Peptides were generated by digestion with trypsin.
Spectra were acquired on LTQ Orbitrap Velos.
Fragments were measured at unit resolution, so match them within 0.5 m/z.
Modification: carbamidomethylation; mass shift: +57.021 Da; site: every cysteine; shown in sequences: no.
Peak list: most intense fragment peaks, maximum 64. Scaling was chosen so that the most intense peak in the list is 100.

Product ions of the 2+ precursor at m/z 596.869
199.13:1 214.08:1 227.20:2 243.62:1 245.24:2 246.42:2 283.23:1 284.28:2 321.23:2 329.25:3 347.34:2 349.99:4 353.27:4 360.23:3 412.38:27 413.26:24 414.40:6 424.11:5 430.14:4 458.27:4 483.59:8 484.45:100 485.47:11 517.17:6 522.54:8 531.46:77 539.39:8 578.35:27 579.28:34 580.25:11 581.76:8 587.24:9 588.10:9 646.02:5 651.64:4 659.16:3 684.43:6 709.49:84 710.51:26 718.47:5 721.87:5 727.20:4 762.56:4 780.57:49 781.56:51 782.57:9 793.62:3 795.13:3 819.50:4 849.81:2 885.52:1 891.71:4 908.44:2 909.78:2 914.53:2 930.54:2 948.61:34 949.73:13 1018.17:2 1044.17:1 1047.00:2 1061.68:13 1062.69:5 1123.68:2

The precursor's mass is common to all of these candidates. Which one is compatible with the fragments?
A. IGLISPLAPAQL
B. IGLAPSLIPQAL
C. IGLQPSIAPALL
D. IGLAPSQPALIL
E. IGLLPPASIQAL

Which one? C, IGLQPSIAPALL. Looking at matched b and y ions, we get 6 for A, 4 for B, 12 for C, 6 for D and 4 for E.

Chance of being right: 0.99
Peak labels: 227.20 -> y2-H2O, 245.24 -> y2, 284.28 -> b3, 412.38 -> b4, 484.45 -> y5, 485.47 -> y5 iso1, 578.35 -> b6-H2O, 684.43 -> y7, 709.49 -> b7, 710.51 -> b7 iso1, 762.56 -> b8-H2O, 780.57 -> b8, 781.56 -> y8, 782.57 -> y8 iso1, 891.71 -> y9-H2O, 948.61 -> b10, 949.73 -> b10 iso1, 1061.68 -> b11